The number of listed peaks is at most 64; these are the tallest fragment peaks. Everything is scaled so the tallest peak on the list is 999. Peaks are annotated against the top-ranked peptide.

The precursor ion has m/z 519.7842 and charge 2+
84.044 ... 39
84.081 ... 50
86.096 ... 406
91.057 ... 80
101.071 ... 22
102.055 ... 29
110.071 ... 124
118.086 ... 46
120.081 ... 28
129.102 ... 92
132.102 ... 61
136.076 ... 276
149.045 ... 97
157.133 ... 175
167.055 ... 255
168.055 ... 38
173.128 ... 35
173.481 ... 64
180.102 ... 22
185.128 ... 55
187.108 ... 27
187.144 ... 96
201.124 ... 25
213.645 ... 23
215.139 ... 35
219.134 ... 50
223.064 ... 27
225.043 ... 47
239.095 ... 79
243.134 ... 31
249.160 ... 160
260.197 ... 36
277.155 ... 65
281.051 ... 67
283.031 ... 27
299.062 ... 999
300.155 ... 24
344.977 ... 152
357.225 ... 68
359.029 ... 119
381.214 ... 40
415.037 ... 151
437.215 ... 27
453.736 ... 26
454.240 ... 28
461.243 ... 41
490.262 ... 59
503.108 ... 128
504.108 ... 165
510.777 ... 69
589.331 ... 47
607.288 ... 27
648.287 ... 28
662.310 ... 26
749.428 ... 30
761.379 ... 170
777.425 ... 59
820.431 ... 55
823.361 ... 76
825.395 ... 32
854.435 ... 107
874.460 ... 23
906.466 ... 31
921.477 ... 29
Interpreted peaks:
118.09	y1
219.13	y2
854.44	y8
185.13	b2
300.16	b3
820.43	b8
921.48	b9
461.24	b9 2+
201.12	y2-H2O
157.13	a2
510.78	p-H2O 2+
437.22	int DALH
84.04	immonium Q-NH3
86.10	immonium L/I
101.07	immonium Q
110.07	immonium H
Candidates, best first:
- ALDALHAQTV (confidence 0.90)
PTMs: none | Bonds covered: 4 of 9 | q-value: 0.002 | Taxon: Homo sapiens | Neutral mass: 1037.554 Da
Apparently also in the isolation window: YLGDVSERV/2 at m/z 519.27, with b2 277.16, y4 490.26, y5 589.33, y7 761.38, y8 874.46

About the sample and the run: The biological source of the sample is Homo sapiens. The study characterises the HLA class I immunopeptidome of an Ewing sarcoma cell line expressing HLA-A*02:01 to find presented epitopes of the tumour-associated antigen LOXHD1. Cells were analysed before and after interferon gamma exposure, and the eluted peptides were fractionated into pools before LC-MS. The sample: run type: fraction series; strain: SK-N-MC expressing HLA-A*02:01; material: cells; health: Ewing sarcoma; treatment: interferon gamma; dose: 100 IU/mL; time: 24 h; extract: HLA class I peptides (bb7.2 immunoprecipitation); fraction: 5. The samples were not digested with a protease. Acquisition: HCD on Orbitrap Fusion.